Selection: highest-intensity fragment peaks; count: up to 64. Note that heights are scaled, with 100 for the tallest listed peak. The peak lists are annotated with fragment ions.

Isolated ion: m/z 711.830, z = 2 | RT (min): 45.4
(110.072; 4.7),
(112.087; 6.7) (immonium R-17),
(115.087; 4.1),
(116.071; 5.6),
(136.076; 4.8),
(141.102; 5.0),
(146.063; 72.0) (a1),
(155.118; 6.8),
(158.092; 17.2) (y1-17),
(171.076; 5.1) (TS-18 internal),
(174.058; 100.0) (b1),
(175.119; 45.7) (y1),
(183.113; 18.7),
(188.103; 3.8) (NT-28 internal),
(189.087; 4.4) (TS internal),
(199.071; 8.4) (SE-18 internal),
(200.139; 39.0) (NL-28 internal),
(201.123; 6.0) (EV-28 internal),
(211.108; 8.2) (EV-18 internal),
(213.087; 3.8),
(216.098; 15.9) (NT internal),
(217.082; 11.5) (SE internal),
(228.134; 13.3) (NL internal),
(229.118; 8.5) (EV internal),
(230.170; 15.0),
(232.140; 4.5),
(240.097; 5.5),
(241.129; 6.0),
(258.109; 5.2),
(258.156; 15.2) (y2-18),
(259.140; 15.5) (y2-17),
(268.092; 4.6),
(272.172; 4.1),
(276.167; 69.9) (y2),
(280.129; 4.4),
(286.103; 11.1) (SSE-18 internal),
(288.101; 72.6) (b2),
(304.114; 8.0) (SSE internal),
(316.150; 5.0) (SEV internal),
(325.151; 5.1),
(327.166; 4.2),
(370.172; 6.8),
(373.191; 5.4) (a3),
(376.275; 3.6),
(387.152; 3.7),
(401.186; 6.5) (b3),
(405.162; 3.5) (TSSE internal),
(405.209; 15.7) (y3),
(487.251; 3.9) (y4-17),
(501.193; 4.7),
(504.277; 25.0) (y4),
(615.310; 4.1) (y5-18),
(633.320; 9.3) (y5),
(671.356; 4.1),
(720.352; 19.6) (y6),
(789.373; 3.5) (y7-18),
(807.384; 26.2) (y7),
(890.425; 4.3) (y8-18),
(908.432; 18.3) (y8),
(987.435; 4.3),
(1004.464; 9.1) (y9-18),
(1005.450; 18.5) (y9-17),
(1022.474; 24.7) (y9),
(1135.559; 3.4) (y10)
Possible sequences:
1) (ac)-MNLNTSSEVETR - 0.99
Modified residues: acetylation on the N-terminus | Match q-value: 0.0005 | Precursor neutral mass: 1421.645 Da | Order not shown by the fragments: none

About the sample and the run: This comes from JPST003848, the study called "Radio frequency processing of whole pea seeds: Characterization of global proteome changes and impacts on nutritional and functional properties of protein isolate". Sample source (organism): Lathyrus oleraceus subsp. oleraceus. Sample details: material: seed protein isolate. Proteins were proteolysed with trypsin. Instrument = Q Exactive; fragmentation = HCD.